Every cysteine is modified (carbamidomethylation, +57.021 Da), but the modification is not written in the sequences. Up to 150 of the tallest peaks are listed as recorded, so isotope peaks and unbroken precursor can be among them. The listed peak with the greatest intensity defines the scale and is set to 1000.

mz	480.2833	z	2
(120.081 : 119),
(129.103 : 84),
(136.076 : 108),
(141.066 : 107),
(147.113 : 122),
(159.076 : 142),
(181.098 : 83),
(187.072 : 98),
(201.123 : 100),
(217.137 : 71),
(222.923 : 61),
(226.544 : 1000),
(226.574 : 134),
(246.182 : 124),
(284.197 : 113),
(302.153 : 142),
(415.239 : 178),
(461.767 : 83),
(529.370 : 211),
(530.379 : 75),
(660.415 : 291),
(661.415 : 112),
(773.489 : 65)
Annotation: 147.113 (y1), 246.182 (y2), 529.370 (y5), 660.415 (y6), 773.489 (y7), 187.072 (b2), 129.103 (y1-H2O), 159.076 (a2), 284.197 (internal AVL), 302.153 (internal MAV), 415.239 (internal IMAV), 661.415 (y6 isotope)
Call: ADIMAVLVK
Probability: 0.99
Molecular formula: C43H78N10O12S | Calculated mass: 958.5521 Da | Error: -0.1 ppm | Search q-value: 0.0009 | Protein match: Cytochrome P450 (FOMPIDRAFT_38782, S8EK59) | Protein positions: 287-295 | Neutral mass: 958.552 Da

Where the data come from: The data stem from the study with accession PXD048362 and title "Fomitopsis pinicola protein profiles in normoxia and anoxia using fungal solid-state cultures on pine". organism=Fomitopsis pinicola. Digested with trypsin. Mass spectrometer used: Orbitrap Exploris 480.